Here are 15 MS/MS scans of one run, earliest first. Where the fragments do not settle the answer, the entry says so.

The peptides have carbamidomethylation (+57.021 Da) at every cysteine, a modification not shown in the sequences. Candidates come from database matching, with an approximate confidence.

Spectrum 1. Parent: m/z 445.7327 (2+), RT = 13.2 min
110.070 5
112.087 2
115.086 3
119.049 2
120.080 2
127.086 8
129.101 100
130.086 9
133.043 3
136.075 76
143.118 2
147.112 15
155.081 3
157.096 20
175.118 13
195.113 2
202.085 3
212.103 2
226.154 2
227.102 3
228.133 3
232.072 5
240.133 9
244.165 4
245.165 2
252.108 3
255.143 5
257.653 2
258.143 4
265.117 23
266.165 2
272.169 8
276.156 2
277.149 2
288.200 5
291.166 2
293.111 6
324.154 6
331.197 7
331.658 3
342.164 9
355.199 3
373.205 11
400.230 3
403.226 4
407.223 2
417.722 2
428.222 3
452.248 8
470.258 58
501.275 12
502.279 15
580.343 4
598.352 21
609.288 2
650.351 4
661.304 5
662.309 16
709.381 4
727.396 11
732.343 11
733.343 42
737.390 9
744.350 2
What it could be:
#1 YEKPPEK (secure, 99%)
Labelled peaks: 147.11 y1, 276.16 y2, 373.21 y3, 470.26 y4, 598.35 y5, 727.40 y6, 293.11 b2, 744.35 b6, 129.10 y1-H2O, 130.09 y1-NH3, 258.14 y2-H2O, 355.20 y3-H2O, 452.25 y4-H2O, 580.34 y5-H2O, 291.17 y5-NH3++, 709.38 y6-H2O, 265.12 a2, 195.11 int PP, 226.15 int KP, 227.10 int PE, 324.15 int PPE, 136.08 immonium Y

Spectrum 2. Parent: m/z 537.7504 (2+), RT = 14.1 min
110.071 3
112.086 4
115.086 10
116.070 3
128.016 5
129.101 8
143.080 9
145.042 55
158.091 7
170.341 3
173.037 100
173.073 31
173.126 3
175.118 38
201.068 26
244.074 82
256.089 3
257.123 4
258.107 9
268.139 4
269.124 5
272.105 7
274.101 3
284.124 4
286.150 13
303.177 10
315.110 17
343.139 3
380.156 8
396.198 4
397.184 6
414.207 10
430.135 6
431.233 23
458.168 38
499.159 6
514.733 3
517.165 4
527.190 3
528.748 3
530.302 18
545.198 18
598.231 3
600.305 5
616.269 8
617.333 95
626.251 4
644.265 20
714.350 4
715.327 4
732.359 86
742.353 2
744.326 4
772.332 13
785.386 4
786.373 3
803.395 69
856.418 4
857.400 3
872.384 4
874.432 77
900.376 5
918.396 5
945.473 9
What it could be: unidentified

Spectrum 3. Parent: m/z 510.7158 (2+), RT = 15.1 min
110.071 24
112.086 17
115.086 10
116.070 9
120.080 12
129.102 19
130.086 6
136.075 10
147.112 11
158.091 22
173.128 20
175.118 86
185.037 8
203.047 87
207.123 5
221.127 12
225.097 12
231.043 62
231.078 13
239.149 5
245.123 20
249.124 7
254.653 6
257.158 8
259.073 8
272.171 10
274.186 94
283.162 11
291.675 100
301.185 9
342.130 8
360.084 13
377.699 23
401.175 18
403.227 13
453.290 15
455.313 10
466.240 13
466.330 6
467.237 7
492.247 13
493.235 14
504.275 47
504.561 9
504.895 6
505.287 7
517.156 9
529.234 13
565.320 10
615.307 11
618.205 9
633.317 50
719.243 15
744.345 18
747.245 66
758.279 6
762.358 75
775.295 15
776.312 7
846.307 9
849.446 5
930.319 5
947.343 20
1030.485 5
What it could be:
#1 M[+15.9949]E[-18.0106]EETEVR (probable, 90%)
Labelled peaks: 175.12 y1, 274.19 y2, 403.23 y3, 504.28 y4, 633.32 y5, 762.36 y6, 259.07 b2, 517.16 b4, 618.21 b5, 747.25 b6, 846.31 b7, 158.09 y1-NH3, 257.16 y2-NH3, 615.31 y5-H2O, 744.35 y6-H2O, 231.08 a2, 112.09 immonium R-NH3

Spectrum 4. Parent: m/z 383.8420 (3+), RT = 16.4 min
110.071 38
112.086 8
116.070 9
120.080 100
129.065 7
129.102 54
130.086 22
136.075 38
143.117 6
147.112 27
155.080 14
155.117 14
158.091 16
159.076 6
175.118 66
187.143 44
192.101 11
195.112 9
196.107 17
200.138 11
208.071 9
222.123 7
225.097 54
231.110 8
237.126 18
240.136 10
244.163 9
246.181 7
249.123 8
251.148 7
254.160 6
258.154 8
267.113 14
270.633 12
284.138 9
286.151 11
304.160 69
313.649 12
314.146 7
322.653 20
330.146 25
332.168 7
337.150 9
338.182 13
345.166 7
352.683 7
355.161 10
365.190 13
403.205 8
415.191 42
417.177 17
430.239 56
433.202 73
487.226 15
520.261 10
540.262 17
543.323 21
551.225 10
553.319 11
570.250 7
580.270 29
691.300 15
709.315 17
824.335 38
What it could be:
#1 NT[-18.0106]KDEFEER (probable, 85%)
Labelled peaks: 175.12 y1, 304.16 y2, 433.20 y3, 580.27 y4, 709.32 y5, 355.16 y5++, 824.34 y6, 570.25 b5, 158.09 y1-NH3, 286.15 y2-H2O, 415.19 y3-H2O, 691.30 y5-H2O, 155.08 b3-NH3++, 112.09 immonium R-NH3, 120.08 immonium F

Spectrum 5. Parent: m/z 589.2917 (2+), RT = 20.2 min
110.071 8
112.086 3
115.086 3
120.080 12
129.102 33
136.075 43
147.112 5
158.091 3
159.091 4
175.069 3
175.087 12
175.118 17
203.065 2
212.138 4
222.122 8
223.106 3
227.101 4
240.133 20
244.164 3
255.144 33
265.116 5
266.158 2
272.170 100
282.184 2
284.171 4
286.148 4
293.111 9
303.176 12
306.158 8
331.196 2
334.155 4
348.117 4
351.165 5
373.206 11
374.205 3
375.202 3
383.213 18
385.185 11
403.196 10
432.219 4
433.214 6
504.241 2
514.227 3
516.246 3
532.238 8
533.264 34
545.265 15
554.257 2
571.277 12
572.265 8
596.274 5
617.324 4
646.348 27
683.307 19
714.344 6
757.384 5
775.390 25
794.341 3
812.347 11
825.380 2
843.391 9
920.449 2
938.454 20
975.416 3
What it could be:
#1 [-18.0106]-EKYEITEQR (favoured, 70%)
Labelled peaks: 175.12 y1, 303.18 y2, 432.22 y3, 533.26 y4, 646.35 y5, 775.39 y6, 938.45 y7, 240.13 b2, 403.20 b3, 532.24 b4, 158.09 y1-NH3, 286.15 y2-NH3, 757.38 y6-H2O, 920.45 y7-H2O, 222.12 b2-H2O, 223.11 b2-NH3, 385.19 b3-H2O, 514.23 b4-H2O, 212.14 a2, 375.20 a3, 504.24 a4, 112.09 immonium R-NH3, 136.08 immonium Y

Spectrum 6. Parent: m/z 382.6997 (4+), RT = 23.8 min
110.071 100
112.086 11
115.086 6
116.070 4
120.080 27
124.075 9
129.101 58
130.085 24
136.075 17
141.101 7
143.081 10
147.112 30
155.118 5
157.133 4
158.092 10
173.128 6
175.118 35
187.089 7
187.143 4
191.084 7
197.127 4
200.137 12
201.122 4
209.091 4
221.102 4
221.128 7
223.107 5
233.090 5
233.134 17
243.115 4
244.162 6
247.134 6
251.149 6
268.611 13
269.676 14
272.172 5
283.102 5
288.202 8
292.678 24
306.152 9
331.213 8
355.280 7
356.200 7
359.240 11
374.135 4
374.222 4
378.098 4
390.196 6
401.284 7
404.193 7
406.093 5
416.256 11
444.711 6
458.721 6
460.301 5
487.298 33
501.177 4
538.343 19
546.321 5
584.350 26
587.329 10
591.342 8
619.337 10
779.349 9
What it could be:
#1 M[+15.9949]LLHE[-18.0106]GQHPAQLR (favoured, 70%)
Labelled peaks: 175.12 y1, 288.20 y2, 416.26 y3, 487.30 y4, 584.35 y5, 292.68 y5++, 404.19 b7++, 158.09 y1-NH3, 197.13 b2-CH4SO, 243.12 b2-H2O, 356.20 b3-H2O, 247.13 b4-H2O++, 233.13 a2, 306.15 int HPA, 110.07 immonium H, 112.09 immonium R-NH3

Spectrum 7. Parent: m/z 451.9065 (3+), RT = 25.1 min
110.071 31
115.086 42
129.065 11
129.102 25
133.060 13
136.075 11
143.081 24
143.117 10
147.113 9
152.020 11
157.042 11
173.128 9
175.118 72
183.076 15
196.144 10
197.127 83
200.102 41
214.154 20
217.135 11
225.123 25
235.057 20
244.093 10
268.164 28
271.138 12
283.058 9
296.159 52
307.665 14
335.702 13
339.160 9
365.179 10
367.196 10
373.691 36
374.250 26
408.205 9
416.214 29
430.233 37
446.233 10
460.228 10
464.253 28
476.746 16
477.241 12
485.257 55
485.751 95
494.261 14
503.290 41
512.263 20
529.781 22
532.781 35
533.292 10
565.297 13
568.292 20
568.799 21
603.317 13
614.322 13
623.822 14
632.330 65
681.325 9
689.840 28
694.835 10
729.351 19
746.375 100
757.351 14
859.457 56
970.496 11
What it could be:
#1 [-18.0106]-ELAAQLNEEAKR (favoured, 75%)
Labelled peaks: 175.12 y1, 374.25 y3, 503.29 y4, 632.33 y5, 746.38 y6, 373.69 y6++, 859.46 y7, 430.23 y7++, 494.26 y8++, 529.78 y9++, 565.30 y10++, 225.12 b2, 296.16 b3, 367.20 b4, 614.32 y5-H2O, 307.67 y5-H2O++, 729.35 y6-NH3, 365.18 y6-NH3++, 970.50 y8-NH3, 485.26 y8-H2O++, 485.75 y8-NH3++, 477.24 b5-H2O, 197.13 a2, 268.16 a3, 446.23 p-NH3+++, 115.09 int AA-CO, 143.08 int AA, 200.10 int AQ, 244.09 int NE, 271.14 int AAQ

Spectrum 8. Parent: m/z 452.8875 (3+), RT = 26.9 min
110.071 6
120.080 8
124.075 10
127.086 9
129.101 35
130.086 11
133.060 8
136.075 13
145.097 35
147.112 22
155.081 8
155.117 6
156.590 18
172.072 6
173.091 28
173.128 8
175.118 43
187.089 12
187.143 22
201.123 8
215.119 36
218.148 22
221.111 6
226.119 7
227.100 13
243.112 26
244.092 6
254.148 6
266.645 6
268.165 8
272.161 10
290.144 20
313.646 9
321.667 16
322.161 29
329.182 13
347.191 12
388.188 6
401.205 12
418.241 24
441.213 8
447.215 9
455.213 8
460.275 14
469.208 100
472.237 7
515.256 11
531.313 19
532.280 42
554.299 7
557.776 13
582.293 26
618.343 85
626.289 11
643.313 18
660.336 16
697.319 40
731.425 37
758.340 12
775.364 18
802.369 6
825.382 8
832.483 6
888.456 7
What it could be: no peptide assigned

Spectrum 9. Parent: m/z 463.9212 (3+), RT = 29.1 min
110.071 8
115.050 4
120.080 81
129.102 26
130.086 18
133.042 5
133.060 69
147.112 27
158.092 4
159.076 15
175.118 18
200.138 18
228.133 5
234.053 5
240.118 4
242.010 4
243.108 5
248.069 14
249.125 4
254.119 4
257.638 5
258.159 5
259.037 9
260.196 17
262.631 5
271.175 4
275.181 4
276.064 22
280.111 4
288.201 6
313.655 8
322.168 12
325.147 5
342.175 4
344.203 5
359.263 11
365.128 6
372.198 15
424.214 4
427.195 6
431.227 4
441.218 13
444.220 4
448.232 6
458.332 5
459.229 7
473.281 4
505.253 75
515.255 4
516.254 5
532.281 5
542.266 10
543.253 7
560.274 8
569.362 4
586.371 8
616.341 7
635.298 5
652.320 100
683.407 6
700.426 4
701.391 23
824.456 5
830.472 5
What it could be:
#1 RTNSTFN[-17.0265]QVVLK (outside chance, 25%)
#2 RTNSTFNQ[-17.0265]VVLK (outside chance, 10%)
Too few site-determining ions to place the modification firmly.
Labelled peaks (best match): 147.11 y1, 260.20 y2, 359.26 y3, 458.33 y4, 683.41 y6, 830.47 y7, 372.20 b3, 459.23 b4, 560.27 b5, 129.10 y1-H2O, 130.09 y1-NH3, 569.36 y5-NH3, 441.22 b4-H2O, 542.27 b5-H2O, 543.25 b5-NH3, 344.20 a3, 532.28 a5, 325.15 int N[-17.0265]QV, 424.21 int N[-17.0265]QVV, 120.08 immonium F

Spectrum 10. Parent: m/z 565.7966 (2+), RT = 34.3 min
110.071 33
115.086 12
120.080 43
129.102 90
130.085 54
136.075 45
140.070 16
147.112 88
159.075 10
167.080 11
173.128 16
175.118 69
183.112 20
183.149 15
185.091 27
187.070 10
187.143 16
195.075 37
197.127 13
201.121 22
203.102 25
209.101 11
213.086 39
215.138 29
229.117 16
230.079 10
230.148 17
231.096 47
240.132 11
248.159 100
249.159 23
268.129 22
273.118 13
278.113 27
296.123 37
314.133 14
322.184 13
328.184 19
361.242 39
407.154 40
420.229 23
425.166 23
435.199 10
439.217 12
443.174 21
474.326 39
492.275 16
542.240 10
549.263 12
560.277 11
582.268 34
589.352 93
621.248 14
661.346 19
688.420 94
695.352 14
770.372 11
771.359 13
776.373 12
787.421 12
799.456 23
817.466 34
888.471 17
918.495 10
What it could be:
#1 ET[-18.0106]TEVDLLTK (uncertain, 45%)
#2 E[-18.0106]TTEVDLLTK (outside chance, 25%)
#3 ETT[-18.0106]EVDLLTK (outside chance, 20%)
Too few site-determining ions to place the modification firmly.
Labelled peaks (best match): 147.11 y1, 248.16 y2, 361.24 y3, 474.33 y4, 589.35 y5, 688.42 y6, 817.47 y7, 213.09 b2, 314.13 b3, 443.17 b4, 542.24 b5, 129.10 y1-H2O, 130.09 y1-NH3, 230.15 y2-H2O, 799.46 y7-H2O, 492.28 y9-H2O++, 195.08 b2-H2O, 296.12 b3-H2O, 425.17 b4-H2O, 185.09 a2, 187.14 int LT-CO, 197.13 int LT-H2O, 201.12 int EV-CO, 203.10 int TE-CO, 215.14 int LT, 229.12 int EV, 231.10 int TE, 328.18 int VDL

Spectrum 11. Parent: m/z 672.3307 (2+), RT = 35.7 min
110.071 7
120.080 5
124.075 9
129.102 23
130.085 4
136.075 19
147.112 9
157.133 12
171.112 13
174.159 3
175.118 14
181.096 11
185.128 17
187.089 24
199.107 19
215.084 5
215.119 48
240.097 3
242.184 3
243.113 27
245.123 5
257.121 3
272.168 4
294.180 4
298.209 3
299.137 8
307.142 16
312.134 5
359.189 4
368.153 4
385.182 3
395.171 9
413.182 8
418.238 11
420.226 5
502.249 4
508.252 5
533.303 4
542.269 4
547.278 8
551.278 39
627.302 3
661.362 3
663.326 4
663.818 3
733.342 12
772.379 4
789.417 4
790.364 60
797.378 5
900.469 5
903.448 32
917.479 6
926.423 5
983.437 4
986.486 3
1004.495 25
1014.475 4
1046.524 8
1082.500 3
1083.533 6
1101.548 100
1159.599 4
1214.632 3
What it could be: unknown

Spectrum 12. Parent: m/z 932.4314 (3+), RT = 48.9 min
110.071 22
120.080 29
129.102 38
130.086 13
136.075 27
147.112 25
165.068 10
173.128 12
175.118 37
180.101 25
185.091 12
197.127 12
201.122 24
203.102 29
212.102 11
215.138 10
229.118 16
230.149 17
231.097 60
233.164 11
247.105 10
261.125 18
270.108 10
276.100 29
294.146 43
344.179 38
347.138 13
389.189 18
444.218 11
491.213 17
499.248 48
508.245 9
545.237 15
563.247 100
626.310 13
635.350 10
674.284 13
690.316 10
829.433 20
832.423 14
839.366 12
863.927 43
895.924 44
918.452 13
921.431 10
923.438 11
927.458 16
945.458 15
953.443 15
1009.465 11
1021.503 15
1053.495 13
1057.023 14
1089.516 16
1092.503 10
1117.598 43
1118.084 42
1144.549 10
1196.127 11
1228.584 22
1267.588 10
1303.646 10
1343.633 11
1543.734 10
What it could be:
#1 TELM[+15.9949]QASLDPSVTHLM[+31.9898]GLFEPGDMK (outside chance, 35%)
Labelled peaks: 147.11 y1, 895.92 y16++, 953.44 y17++, 1053.50 y19++, 231.10 b2, 344.18 b3, 491.21 b4, 690.32 b6, 129.10 y1-H2O, 130.09 y1-NH3, 261.13 y2-NH3, 918.45 y8-H2O, 1144.55 y21-NH3++, 626.31 b6-CH4SO, 921.43 b17-H2O++, 203.10 a2, 270.11 int PGD, 347.14 int M[+15.9949]QA, 635.35 int PSVTHL, 110.07 immonium H, 120.08 immonium F

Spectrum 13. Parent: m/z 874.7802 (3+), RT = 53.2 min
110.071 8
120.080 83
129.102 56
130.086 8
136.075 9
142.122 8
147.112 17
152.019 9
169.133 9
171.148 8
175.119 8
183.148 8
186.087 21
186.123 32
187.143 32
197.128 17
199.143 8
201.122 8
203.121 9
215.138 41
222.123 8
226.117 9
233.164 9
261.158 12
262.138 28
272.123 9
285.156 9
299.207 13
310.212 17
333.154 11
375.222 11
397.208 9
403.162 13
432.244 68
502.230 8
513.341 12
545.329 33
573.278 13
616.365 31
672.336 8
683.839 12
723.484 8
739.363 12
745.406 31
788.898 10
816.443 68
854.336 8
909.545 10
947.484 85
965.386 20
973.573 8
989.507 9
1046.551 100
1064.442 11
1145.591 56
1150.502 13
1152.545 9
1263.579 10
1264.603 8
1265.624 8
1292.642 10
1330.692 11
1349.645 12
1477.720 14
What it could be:
#1 LTLGKP[+15.9949]LGEGCFGQVVMAEAIGIDK with an M+3 precursor (uncertain, 60%)
#2 LTLGKPLGEGCFGQ[+0.9840]VVM[+15.9949]AEAIGIDK with an M+2 precursor (outside chance, 25%)
Labelled peaks (best match): 147.11 y1, 262.14 y2, 375.22 y3, 432.24 y4, 545.33 y5, 616.37 y6, 745.41 y7, 816.44 y8, 947.48 y9, 1046.55 y10, 1330.69 y13, 215.14 b2, 513.34 b5, 129.10 y1-H2O, 130.09 y1-NH3, 197.13 b2-H2O, 310.21 b3-H2O, 187.14 a2, 171.15 int VV-CO, 186.09 int GQ, 186.12 int GK, 199.14 int VV, 272.12 int AEA, 285.16 int GQV, 299.21 int LGK, 333.15 int FGQ, 403.16 int MAEA, 120.08 immonium F

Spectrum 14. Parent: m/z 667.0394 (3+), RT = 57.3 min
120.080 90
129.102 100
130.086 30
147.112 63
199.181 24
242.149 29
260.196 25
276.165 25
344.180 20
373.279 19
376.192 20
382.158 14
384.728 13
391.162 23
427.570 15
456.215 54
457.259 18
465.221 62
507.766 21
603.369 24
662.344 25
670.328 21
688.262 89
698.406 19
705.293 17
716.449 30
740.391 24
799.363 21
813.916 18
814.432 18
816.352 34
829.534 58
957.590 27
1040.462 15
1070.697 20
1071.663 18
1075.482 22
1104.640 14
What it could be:
#1 M[+15.9949]SLEND[-18.0106]KILQIITELIK (outside chance, 35%)
#2 M[+15.9949]S[-18.0106]LENDKILQIITELIK (outside chance, 30%)
#3 M[+15.9949]SLE[-18.0106]NDKILQIITELIK (outside chance, 25%)
Too few site-determining ions to place the modification firmly.
Labelled peaks (best match): 147.11 y1, 260.20 y2, 373.28 y3, 603.37 y5, 716.45 y6, 829.53 y7, 957.59 y8, 688.26 b6, 816.35 b7, 465.22 b8++, 813.92 b14++, 129.10 y1-H2O, 130.09 y1-NH3, 456.22 b8-H2O++, 740.39 b13-H2O++, 242.15 int LQ, 344.18 int ITE

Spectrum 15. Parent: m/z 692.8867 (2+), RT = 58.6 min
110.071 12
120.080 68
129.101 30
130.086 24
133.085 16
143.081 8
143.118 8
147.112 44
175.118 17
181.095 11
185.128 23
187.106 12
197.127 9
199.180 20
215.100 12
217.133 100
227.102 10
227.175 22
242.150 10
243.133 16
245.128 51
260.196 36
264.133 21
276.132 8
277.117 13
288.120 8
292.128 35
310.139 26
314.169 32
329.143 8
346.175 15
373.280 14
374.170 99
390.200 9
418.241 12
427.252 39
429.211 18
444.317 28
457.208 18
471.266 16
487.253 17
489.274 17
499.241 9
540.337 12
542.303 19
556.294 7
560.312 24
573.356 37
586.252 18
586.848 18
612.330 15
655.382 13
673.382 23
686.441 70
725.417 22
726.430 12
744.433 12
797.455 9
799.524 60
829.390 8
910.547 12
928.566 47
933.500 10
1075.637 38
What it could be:
#1 [-18.0106]-ETPFELIEALLK (favoured, 75%)
Labelled peaks: 147.11 y1, 260.20 y2, 373.28 y3, 444.32 y4, 573.36 y5, 686.44 y6, 799.52 y7, 928.57 y8, 1075.64 y9, 586.85 y10++, 310.14 b3, 457.21 b4, 586.25 b5, 129.10 y1-H2O, 130.09 y1-NH3, 292.13 b3-H2O, 429.21 a4, 314.17 int IEA, 346.18 int TPF, 374.17 int PFE, 390.20 int FEL, 427.25 int LIEA, 487.25 int PFEL, 120.08 immonium F

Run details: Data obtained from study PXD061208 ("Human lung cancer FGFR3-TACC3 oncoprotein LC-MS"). Taxonomy: Homo sapiens. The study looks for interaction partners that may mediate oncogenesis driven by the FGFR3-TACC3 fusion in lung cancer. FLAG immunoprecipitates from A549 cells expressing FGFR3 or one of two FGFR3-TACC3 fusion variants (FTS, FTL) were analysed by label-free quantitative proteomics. Experimental condition: strain: A549; material: cell lysate immunoprecipitate; genotype: FGFR3 overexpression; extract: anti-FLAG immunoprecipitation. Protein cleavage by trypsin. Note that the data were acquired on Orbitrap Exploris 480 with HCD fragmentation.